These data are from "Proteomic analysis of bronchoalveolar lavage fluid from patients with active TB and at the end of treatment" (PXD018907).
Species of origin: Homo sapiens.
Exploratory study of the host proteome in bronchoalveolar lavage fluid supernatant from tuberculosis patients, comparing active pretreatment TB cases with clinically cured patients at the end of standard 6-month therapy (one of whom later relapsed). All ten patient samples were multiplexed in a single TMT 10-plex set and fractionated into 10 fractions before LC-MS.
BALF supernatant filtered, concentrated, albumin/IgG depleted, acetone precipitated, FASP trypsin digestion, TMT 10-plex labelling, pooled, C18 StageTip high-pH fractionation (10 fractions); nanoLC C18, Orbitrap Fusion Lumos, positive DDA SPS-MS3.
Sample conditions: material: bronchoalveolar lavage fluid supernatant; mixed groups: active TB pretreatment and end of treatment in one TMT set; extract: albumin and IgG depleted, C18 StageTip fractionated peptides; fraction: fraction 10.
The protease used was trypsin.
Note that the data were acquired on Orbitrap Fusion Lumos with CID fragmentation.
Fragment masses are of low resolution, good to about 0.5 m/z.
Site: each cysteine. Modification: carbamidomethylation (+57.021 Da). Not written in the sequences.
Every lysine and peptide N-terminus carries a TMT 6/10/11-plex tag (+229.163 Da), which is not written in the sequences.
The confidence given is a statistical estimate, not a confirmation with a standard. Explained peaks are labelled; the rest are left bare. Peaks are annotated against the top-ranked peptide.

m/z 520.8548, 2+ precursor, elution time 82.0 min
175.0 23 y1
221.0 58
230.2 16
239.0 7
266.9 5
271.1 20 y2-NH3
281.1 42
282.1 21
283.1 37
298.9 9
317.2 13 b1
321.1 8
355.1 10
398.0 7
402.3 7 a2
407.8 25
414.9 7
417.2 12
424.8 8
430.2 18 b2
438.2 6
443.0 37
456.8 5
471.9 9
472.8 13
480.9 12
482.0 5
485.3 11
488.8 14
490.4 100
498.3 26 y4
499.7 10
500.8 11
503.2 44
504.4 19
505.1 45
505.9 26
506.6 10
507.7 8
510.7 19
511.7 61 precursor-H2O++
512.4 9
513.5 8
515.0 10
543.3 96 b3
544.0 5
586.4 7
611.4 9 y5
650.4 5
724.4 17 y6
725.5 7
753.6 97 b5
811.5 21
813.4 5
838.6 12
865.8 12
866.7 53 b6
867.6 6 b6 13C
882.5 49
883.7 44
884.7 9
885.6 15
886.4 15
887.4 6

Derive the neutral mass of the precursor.
1039.695 Da, obtained as 2 × (m/z − 1.00728).

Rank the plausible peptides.
SLLPILR
Confidence: fairly high

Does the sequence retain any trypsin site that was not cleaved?
None were missed.